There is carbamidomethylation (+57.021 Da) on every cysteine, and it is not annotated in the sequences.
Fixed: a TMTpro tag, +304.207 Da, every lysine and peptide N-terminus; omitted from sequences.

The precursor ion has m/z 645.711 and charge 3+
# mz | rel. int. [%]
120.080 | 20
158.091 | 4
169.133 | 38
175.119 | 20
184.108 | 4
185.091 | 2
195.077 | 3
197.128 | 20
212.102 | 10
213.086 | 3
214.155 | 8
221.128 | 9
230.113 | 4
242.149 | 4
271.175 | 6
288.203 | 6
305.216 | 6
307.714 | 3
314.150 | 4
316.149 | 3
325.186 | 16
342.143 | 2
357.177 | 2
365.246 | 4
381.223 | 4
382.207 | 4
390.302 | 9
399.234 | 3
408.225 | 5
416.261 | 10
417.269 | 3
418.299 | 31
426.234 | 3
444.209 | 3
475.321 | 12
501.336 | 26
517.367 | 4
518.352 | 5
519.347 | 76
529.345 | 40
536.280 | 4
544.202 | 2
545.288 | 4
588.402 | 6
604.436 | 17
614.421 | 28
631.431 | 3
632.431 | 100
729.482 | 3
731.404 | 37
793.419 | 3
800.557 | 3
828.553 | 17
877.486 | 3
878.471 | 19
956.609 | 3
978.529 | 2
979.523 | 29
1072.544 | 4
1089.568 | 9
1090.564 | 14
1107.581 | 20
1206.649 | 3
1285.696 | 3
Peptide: ITIPVQTFSN[Deamidated]LQIR (confident)
Calculated mass: 1934.1162 Da | Bond coverage: 12 of 13 | Taxon: Homo sapiens | Order not shown by the fragments: S9-N10
What each peak is: 120.080 immonium F | 158.091 y1-17 | 169.133 int(PV-28) | 175.119 y1 | 197.128 int(PV) | 212.102 int(QT-18) | 214.155 int(LQ-28) | 230.113 int(QT) | 242.149 int(LQ) | 271.175 y2-17 | 288.203 y2 | 305.216 tag ion | 316.149 int(SN[Deamidated]L) | 325.186 int(PVQ) | 357.177 int(N[Deamidated]LQ) | 390.302 a1 | 399.234 y3-17 | 416.261 y3 | 418.299 b1 | 426.234 int(PVQT) | 444.209 int(SN[Deamidated]LQ) | 501.336 b2-18 | 519.347 b2 | 529.345 y4 | 545.288 y9-18^2 | 604.436 a3 | 614.421 b3-18 | 632.431 b3 | 729.482 b4 | 731.404 y6 | 800.557 a5 | 828.553 b5 | 878.471 y7 | 956.609 b6 | 979.523 y8 | 1089.568 y9-18 | 1107.581 y9 | 1206.649 y10 | 1285.696 y11-18

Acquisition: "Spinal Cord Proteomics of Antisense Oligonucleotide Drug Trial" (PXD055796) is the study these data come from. Organism of origin: Homo sapiens. Experimental condition: run type: fraction series; material: spinal cord tissue; extract: high-pH reversed-phase peptide fraction; fraction: 23. Peptides were generated by digestion with trypsin. Fragmentation was carried out by HCD, with Orbitrap Astral as the instrument.